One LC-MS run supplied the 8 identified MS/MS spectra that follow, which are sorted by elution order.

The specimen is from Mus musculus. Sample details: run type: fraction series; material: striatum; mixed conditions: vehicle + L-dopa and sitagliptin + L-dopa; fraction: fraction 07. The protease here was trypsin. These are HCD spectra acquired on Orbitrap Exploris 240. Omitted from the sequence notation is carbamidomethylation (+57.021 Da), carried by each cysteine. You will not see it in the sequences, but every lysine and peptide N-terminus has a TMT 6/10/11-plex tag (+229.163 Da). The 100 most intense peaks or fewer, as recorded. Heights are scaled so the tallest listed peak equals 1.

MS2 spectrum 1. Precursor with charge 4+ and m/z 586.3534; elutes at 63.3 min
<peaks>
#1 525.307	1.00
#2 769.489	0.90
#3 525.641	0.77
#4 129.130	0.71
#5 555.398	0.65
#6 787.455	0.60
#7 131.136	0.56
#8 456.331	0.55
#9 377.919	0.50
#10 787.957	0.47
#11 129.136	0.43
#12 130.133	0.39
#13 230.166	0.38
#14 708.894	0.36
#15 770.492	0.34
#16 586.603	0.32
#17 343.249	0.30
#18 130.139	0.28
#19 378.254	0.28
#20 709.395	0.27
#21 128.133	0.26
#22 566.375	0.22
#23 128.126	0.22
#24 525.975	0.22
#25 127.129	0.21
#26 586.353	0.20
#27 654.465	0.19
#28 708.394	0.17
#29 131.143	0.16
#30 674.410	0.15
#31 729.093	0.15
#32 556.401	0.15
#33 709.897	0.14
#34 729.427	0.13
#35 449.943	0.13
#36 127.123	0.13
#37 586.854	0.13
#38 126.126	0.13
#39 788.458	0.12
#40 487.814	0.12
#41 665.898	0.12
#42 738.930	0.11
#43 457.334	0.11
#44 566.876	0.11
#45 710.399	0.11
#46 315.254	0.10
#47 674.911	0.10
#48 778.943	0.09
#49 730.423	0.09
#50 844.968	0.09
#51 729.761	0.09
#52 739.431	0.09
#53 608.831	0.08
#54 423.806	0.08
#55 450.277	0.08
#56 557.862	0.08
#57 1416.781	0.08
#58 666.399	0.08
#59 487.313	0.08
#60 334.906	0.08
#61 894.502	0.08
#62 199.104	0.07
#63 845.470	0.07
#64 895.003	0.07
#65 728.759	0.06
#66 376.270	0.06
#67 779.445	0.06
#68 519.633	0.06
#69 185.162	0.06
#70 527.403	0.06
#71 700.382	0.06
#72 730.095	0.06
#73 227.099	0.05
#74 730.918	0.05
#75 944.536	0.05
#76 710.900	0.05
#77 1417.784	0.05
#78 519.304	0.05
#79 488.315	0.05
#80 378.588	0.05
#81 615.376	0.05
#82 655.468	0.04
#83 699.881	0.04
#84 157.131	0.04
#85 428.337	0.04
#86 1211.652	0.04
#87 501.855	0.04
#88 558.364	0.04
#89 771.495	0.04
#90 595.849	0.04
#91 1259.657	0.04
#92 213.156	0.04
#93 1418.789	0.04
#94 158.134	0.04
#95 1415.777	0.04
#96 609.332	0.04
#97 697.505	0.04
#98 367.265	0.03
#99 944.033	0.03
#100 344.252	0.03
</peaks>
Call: LLVVDPETDERLKK (near certain)
Molecular formula: C97[13C]12H187N22[15N]3O30
Error: -14.7 ppm
Share of listed intensity explained: 84%
What each peak is:
ion	m/z
y9+++	525.307
b5	769.489
y9+++ iso1	525.641
reporter	129.130
b3	555.398
y9++	787.455
reporter	131.136
b2	456.331
y5+++	377.919
y9++ iso1	787.957
reporter	129.136
reporter	130.133
whole tag	230.166
b5 iso1	770.492
parent++++ iso1	586.603
b1	343.249
reporter	130.139
y5+++ iso1	378.254
reporter	128.133
y5++	566.375
reporter	128.126
y9+++ iso2	525.975
reporter	127.129
parent++++	586.353
b4	654.465
reporter	131.143
y7++	674.410
b3 iso1	556.401
y7+++	449.943
reporter	127.123
parent++++ iso2	586.854
reporter	126.126
y9++ iso2	788.458
y7-NH3++	665.898
y8++	738.930
b2 iso1	457.334
y5++ iso1	566.876
a1	315.254
y7++ iso1	674.911
y9-NH3++	778.943
y10++	844.968
y8++ iso1	739.431
y3++	423.806
y7+++ iso1	450.277
y5-NH3++	557.862
y7-NH3++ iso1	666.399
y4+++	334.906
y11++	894.502
int(PE-CO)	199.104
y10++ iso1	845.470
y11++ iso1	895.003
y1	376.270
y9-NH3++ iso1	779.445
int(LV-CO)	185.162
a3	527.403
int(PE)	227.099
y12++ iso1	944.536
y5+++ iso2	378.588
y6-NH3++	615.376
b4 iso1	655.468
a2	428.337
b9	1211.652
y4++	501.855
y5-NH3++ iso1	558.364
b5 iso2	771.495
int(LV)	213.156
y2++	367.265
y12++	944.033
b1 iso1	344.252

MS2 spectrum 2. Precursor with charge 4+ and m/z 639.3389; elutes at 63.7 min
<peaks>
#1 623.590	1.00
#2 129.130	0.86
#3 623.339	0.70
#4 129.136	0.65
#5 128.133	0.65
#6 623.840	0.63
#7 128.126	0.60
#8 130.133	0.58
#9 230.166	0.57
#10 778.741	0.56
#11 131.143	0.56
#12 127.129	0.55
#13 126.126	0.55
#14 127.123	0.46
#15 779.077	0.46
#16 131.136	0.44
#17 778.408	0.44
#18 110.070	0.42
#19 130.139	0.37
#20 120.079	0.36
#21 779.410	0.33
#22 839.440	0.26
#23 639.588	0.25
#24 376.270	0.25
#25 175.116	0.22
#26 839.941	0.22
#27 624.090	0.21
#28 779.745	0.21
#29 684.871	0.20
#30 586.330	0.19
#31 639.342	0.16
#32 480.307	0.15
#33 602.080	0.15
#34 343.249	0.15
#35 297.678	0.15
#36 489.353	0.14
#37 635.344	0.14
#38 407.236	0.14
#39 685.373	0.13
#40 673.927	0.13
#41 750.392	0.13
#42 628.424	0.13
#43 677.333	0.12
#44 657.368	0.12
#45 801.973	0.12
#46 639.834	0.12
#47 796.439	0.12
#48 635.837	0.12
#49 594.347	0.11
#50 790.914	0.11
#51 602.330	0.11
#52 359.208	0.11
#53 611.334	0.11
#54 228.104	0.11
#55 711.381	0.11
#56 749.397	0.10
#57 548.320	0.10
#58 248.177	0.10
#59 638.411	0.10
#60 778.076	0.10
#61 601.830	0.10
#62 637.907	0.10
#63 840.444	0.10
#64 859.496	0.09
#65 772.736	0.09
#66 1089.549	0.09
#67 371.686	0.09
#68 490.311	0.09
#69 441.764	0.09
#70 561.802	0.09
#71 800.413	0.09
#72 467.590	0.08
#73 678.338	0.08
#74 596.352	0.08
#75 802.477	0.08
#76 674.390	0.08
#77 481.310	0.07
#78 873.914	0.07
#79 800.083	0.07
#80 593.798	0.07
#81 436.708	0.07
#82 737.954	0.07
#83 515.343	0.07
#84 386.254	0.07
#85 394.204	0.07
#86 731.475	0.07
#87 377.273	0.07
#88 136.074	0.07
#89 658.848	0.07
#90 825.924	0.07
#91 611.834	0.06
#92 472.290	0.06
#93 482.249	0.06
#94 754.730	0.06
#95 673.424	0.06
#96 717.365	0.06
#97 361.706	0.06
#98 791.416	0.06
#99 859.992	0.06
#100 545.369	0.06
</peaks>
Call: ELNARPM(ox)EVFMCSVLKR (near certain)
Molecular formula: C105[13C]8H190N28[15N]2O30S3
Error: -14.5 ppm
Share of listed intensity explained: 59%
Species: Mus musculus
What each peak is:
ion	m/z
parent-CH4SO++++ iso1	623.590
reporter	129.130
parent-CH4SO++++	623.339
reporter	129.136
reporter	128.133
parent-CH4SO++++ iso2	623.840
reporter	128.126
reporter	130.133
whole tag	230.166
reporter	131.143
reporter	127.129
reporter	126.126
reporter	127.123
reporter	131.136
reporter	130.139
Imm-F	120.079
parent++++ iso1	639.588
y1	175.116
parent-CH4SO++++ iso3	624.090
y9++	684.871
b3	586.330
parent++++	639.342
y8++	635.344
b5++	407.236
y9++ iso1	685.373
y3-NH3	628.424
b4	657.368
parent++++ iso2	639.834
b5-NH3	796.439
b1	359.208
y10++	749.397
b8++	593.798
y2-NH3	515.343
b2	472.290

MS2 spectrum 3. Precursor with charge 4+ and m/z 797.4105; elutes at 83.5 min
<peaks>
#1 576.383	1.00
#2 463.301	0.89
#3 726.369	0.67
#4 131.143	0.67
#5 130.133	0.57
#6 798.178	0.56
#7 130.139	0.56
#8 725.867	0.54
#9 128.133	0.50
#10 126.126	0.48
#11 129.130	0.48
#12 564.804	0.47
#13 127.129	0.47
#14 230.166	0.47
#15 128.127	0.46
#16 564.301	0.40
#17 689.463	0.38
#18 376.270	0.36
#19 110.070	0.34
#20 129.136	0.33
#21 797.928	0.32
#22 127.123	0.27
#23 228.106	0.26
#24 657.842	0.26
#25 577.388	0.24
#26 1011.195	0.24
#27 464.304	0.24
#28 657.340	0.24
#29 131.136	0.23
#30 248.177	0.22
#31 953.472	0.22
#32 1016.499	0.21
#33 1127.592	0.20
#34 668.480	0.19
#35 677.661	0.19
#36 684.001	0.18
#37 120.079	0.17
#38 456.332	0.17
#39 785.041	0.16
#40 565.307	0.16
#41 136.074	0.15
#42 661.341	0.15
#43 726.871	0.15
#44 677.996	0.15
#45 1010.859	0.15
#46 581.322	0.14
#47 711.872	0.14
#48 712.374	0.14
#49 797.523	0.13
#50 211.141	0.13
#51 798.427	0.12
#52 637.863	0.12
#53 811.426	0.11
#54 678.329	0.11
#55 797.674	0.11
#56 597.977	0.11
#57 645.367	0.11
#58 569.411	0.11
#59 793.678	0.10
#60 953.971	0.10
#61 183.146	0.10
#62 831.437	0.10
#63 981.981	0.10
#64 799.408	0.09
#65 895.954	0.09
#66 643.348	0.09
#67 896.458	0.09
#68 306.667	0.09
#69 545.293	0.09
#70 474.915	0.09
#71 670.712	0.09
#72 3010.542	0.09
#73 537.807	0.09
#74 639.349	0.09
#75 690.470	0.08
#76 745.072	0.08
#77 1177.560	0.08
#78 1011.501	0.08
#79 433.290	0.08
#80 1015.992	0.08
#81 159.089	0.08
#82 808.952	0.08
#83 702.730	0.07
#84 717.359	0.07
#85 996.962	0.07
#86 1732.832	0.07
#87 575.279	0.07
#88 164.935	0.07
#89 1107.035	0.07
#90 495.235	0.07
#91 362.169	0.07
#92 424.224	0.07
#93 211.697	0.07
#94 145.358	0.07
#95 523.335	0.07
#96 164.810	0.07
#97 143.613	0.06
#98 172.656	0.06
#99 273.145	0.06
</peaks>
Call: DYFKDWHPLEDGSYGTQIISK (very likely)
Molecular formula: C139[13C]12H223N30[15N]3O42
Error: -16.1 ppm
Share of listed intensity explained: 63%
Species: Mus musculus
What each peak is:
ion	m/z
y3	576.383
y2	463.301
b7++ iso1	726.369
reporter	131.143
reporter	130.133
reporter	130.139
b7++	725.867
reporter	128.133
reporter	126.126
reporter	129.130
b5++ iso1	564.804
reporter	127.129
whole tag	230.166
reporter	128.127
b5++	564.301
y4	689.463
y1	376.270
Imm-H	110.070
reporter	129.136
reporter	127.123
b6++ iso1	657.842
y3 iso1	577.388
y2 iso1	464.304
b6++	657.340
reporter	131.136
b5	1127.592
Imm-F	120.079
b5++ iso2	565.307
Imm-Y	136.074
b7++ iso2	726.871
int(PL)	211.141
y13-H2O++	811.426
int(PL-CO)	183.146
y4 iso1	690.470
b13-H2O++	1015.992
Imm-W	159.089
b7-NH3++	717.359

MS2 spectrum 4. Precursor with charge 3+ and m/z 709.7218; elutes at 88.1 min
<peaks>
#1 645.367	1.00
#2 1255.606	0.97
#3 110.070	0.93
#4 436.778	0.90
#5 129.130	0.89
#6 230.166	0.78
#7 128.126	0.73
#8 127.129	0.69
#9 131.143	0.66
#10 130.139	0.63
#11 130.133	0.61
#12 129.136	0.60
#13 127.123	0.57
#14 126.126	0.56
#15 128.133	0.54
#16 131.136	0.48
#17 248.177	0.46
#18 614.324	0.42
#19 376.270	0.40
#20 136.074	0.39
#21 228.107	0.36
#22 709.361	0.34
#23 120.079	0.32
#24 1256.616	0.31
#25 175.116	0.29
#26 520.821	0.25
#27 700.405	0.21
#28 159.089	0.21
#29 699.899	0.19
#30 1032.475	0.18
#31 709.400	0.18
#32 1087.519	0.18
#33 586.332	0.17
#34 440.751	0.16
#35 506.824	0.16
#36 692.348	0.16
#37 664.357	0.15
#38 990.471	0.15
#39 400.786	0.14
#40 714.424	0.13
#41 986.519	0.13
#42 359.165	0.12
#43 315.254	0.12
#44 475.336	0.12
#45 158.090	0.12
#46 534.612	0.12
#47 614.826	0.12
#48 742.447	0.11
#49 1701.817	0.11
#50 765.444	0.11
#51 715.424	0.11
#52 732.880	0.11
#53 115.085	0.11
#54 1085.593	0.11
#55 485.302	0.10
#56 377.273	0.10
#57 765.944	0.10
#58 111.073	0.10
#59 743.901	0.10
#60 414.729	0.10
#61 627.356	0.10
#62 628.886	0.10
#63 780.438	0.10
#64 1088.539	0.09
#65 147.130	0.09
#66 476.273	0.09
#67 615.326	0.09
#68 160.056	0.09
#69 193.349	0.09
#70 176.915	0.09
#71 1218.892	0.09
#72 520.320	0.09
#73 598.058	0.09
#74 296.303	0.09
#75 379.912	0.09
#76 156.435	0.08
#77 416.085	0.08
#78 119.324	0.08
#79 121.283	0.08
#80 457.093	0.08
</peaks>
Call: IGKDPAPFNLYMFR (very likely)
Molecular formula: C95[13C]8H157N21[15N]2O23S
Error: -14.9 ppm
Share of listed intensity explained: 58%
Species: Mus musculus
What each peak is:
ion	m/z
y10	1255.606
b4++	436.778
reporter	129.130
whole tag	230.166
reporter	128.126
reporter	127.129
reporter	131.143
reporter	130.139
reporter	130.133
reporter	129.136
reporter	127.123
reporter	126.126
reporter	128.133
reporter	131.136
Imm-Y	136.074
Imm-F	120.079
y10 iso1	1256.616
y1	175.116
b6++	520.821
b9++ iso1	700.405
b9++	699.899
y8	1087.519
y7	990.471
int(PFN)	359.165
a1	315.254
y1-NH3	158.090
b5++	485.302
int(GKDP)	627.356

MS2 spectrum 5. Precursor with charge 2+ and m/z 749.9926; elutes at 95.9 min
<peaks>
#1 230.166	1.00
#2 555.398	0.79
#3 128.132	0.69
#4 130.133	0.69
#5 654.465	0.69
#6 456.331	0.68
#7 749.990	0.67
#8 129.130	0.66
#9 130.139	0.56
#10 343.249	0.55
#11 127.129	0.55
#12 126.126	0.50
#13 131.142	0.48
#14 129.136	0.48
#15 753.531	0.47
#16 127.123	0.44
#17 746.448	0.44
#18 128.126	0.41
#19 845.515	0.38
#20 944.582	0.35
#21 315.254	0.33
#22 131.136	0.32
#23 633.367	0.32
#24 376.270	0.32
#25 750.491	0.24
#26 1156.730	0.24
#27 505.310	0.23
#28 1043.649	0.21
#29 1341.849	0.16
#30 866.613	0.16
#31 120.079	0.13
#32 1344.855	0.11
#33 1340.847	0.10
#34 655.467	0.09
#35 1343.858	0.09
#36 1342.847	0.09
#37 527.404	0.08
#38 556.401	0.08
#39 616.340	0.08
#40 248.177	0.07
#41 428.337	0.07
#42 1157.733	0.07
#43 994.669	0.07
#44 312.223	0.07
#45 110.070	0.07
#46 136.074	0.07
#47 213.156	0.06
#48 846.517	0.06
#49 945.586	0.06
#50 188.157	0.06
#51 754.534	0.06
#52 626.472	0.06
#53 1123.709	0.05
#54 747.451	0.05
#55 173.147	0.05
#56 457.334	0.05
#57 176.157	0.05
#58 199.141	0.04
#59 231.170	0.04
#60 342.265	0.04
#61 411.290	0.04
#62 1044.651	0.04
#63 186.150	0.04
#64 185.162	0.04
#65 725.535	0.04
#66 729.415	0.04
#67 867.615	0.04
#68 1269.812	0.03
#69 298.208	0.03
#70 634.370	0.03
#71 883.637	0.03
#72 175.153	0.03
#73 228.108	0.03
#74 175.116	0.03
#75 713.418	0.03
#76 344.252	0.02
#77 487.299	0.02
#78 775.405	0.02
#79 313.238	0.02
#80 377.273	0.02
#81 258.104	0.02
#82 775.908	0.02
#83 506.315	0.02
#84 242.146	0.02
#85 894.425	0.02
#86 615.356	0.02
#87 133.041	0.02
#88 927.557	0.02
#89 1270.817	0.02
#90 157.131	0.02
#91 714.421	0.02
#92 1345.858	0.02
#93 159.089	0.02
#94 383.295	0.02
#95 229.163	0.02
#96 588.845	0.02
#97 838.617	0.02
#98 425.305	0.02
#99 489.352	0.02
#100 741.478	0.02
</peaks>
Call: ILVVVLQEK (near certain)
Molecular formula: C65[13C]8H129N13[15N]2O17
Error: -12.9 ppm
Share of listed intensity explained: 91%
Species: Mus musculus
What each peak is:
ion	m/z
whole tag	230.166
b3	555.398
reporter	128.132
reporter	130.133
b4	654.465
b2	456.331
parent++	749.990
reporter	129.130
reporter	130.139
b1	343.249
reporter	127.129
reporter	126.126
reporter	131.142
reporter	129.136
b5	753.531
reporter	127.123
y4	746.448
reporter	128.126
y5	845.515
y6	944.582
a1	315.254
reporter	131.136
y3	633.367
y1	376.270
parent++ iso1	750.491
y8	1156.730
y2	505.310
y7	1043.649
b6	866.613
b4 iso1	655.467
a3	527.404
b3 iso1	556.401
y3-NH3	616.340
a2	428.337
y8 iso1	1157.733
b7	994.669
int(LVV)	312.223
int(LV)	213.156
y5 iso1	846.517
y6 iso1	945.586
b5 iso1	754.534
a4	626.472
b8	1123.709
y4 iso1	747.451
b2 iso1	457.334
int(VV)	199.141
whole tag iso1	231.170
int(LVVV)	411.290
y7 iso1	1044.651
int(LV-CO)	185.162
a5	725.535
y4-NH3	729.415
b6 iso1	867.615
int(VVV)	298.208
y3 iso1	634.370
b1 iso1	344.252
y2-H2O	487.299
y1 iso1	377.273
int(QE)	258.104
y2 iso1	506.315
int(LQ)	242.146
y3-H2O	615.356
y6-NH3	927.557
a6	838.617
parent-NH3++	741.478

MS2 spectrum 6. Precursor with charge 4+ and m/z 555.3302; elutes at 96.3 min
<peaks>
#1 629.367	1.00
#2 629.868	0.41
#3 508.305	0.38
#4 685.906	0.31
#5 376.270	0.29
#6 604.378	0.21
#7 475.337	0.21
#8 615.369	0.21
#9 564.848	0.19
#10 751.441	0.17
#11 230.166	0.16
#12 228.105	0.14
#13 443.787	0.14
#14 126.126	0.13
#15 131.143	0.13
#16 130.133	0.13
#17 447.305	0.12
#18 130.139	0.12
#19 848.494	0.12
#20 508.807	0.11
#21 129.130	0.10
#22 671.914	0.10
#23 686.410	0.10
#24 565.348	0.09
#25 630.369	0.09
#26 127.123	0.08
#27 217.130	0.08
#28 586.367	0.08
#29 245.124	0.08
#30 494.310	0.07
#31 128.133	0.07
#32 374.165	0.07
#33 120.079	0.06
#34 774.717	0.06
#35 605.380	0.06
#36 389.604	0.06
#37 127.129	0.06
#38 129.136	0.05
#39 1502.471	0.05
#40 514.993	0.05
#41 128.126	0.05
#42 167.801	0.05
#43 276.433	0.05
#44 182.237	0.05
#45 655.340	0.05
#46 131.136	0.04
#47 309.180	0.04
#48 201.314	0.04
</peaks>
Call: DALKELELPFEVK (near certain)
Molecular formula: C95[13C]12H175N18[15N]3O28
Error: -14.1 ppm
Share of listed intensity explained: 82%
Species: Mus musculus
What each peak is:
ion	m/z
b7++	629.367
b7++ iso1	629.868
b5++	508.305
b8++	685.906
y1	376.270
y3	604.378
y2	475.337
b6++	564.848
y4	751.441
whole tag	230.166
b4++	443.787
reporter	126.126
reporter	131.143
reporter	130.133
reporter	130.139
y5	848.494
b5++ iso1	508.807
reporter	129.130
b8++ iso1	686.410
b6++ iso1	565.348
b7++ iso2	630.369
reporter	127.123
int(PF-CO)	217.130
y3-H2O	586.367
int(PF)	245.124
reporter	128.133
int(PFE)	374.165
Imm-F	120.079
y3 iso1	605.380
reporter	127.129
reporter	129.136
reporter	128.126
reporter	131.136

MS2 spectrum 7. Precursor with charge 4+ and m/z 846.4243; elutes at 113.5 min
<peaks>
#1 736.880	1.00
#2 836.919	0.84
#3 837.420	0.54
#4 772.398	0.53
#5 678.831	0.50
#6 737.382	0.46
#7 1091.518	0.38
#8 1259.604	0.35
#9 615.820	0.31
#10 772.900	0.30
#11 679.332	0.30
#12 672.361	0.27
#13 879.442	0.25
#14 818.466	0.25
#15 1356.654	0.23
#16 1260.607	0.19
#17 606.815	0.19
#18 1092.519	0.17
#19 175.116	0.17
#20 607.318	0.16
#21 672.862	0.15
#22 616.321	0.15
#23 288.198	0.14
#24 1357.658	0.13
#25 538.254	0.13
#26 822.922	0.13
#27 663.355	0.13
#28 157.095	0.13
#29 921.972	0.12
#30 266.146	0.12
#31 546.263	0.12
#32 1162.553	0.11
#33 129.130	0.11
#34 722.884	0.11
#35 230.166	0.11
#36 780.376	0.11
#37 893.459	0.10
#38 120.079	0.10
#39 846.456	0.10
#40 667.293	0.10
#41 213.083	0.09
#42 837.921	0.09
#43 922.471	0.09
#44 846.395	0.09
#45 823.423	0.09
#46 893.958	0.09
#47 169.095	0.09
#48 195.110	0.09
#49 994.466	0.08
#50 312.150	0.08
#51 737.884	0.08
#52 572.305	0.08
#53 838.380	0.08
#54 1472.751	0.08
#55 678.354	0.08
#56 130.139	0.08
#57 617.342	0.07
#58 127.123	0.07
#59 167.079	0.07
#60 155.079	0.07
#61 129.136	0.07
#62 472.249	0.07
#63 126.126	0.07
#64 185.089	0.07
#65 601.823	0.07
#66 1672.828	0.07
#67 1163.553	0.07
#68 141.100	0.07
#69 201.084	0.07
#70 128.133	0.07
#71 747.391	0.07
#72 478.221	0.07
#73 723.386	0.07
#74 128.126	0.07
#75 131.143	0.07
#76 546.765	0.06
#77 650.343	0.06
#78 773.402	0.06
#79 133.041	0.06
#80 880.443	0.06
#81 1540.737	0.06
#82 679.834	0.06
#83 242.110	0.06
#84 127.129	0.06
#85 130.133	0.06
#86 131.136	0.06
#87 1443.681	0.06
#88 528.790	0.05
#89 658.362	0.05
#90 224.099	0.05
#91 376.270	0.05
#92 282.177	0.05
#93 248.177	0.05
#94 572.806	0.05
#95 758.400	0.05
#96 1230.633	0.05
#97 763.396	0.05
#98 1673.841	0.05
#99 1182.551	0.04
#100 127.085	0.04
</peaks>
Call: GRLEEELSSLEAELGPSPPAPDVLEFTDR (near certain)
Molecular formula: C145[13C]4H237N36[15N]O52
Error: -13.6 ppm
Share of listed intensity explained: 87%
Species: Mus musculus
What each peak is:
ion	m/z
b11++	736.880
b13++	836.919
b13++ iso1	837.420
b12++	772.398
y12++	678.831
b11++ iso1	737.382
y9	1091.518
y11	1259.604
b9++	615.820
b12++ iso1	772.900
y12++ iso1	679.332
b10++	672.361
y7	879.442
y12	1356.654
y11 iso1	1260.607
b9-H2O++	606.815
y9 iso1	1092.519
y1	175.116
b9-H2O++ iso1	607.318
b10++ iso1	672.862
b9++ iso1	616.321
y12 iso1	1357.658
y4	538.254
b10-H2O++	663.355
int(PS-CO)	157.095
b15++	921.972
int(PPA)	266.146
y9++	546.263
y10	1162.553
reporter	129.130
whole tag	230.166
y6	780.376
b14++	893.459
Imm-F	120.079
y5	667.293
int(PD)	213.083
b13++ iso2	837.921
b15++ iso1	922.471
b14++ iso1	893.958
int(PA)	169.095
int(PP)	195.110
y8	994.466
int(PDV)	312.150
b11++ iso2	737.884
b8++	572.305
b11	1472.751
reporter	130.139
reporter	127.123
int(PS-H2O)	167.079
int(GP)	155.079
reporter	129.136
b6++	472.249
reporter	126.126
int(PS)	185.089
b13	1672.828
y10 iso1	1163.553
int(PA-CO)	141.100
int(EA)	201.084
reporter	128.133
int(PPAPD)	478.221
reporter	128.126
reporter	131.143
y9++ iso1	546.765
b12++ iso2	773.402
y7 iso1	880.443
y14	1540.737
y12++ iso2	679.834
int(GPS)	242.110
reporter	127.129
reporter	130.133
reporter	131.136
y13	1443.681
b7++	528.790
int(GPS-H2O)	224.099
b8++ iso1	572.806
b9	1230.633
b12-H2O++	763.396
b13 iso1	1673.841
int(GP-CO)	127.085

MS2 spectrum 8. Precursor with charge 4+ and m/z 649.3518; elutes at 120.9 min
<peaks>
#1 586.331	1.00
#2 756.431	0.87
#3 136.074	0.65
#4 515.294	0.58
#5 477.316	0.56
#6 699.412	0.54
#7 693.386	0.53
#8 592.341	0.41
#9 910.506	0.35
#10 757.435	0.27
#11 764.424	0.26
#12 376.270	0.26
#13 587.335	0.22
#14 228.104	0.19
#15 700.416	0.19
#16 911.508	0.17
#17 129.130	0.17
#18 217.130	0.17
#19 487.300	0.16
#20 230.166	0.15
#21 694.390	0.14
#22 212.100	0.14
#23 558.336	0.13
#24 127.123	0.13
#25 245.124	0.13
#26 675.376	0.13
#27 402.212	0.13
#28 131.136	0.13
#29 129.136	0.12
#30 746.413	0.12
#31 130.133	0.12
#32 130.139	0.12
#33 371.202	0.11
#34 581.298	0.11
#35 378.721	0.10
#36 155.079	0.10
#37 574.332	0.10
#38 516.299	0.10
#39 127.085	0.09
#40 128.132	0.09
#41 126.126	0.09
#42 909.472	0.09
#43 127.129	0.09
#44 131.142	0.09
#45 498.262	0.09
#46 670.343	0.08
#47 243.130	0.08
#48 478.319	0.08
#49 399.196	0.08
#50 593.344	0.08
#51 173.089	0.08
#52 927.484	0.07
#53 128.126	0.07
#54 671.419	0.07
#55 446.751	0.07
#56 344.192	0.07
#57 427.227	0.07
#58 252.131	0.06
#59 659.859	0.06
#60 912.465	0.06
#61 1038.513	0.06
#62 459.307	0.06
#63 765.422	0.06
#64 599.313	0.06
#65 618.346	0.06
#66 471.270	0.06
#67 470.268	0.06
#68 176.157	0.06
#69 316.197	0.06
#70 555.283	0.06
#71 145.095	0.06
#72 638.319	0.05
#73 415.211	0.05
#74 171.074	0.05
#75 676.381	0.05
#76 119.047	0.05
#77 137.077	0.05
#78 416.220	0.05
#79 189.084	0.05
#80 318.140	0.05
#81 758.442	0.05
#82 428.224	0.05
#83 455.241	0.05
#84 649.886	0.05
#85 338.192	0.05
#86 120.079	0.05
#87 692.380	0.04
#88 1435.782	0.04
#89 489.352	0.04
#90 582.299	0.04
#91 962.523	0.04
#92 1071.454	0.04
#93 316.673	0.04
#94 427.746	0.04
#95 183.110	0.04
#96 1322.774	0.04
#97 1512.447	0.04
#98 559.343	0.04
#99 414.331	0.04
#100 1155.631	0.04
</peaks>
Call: DGLALGPGPFVTALEYATDTK (near certain)
Molecular formula: C113[13C]8H190N24[15N]2O36
Error: -10.2 ppm
Share of listed intensity explained: 84%
Species: Mus musculus
What each peak is:
ion	m/z
b4	586.331
b6	756.431
Imm-Y	136.074
b3	515.294
y2	477.316
b5	699.412
y4	693.386
y3	592.341
b8	910.506
b6 iso1	757.435
y5	764.424
y1	376.270
b4 iso1	587.335
b5 iso1	700.416
b8 iso1	911.508
reporter	129.130
int(PF-CO)	217.130
a3	487.300
whole tag	230.166
y4 iso1	694.390
int(GPG)	212.100
a4	558.336
reporter	127.123
int(PF)	245.124
y4-H2O	675.376
b2	402.212
reporter	131.136
reporter	129.136
y5-H2O	746.413
reporter	130.133
reporter	130.139
int(GP)	155.079
y3-H2O	574.332
b3 iso1	516.299
int(GP-CO)	127.085
reporter	128.132
reporter	126.126
y6-H2O	909.472
reporter	127.129
reporter	131.142
int(PGPFV)	498.262
int(LE)	243.130
y2 iso1	478.319
int(PGPF)	399.196
y3 iso1	593.344
int(TA)	173.089
y6	927.484
reporter	128.126
a5	671.419
int(PFV)	344.192
int(PGP)	252.131
y7-H2O	1038.513
y2-H2O	459.307
y5 iso1	765.422
int(PGPFVT)	599.313
int(TA-CO)	145.095
int(TALE)	415.211
y4-H2O iso1	676.381
Imm-Y iso1	137.077
b6 iso2	758.442
y6-H2O++	455.241
y4-H2O++	338.192
Imm-F	120.079
a4 iso1	559.343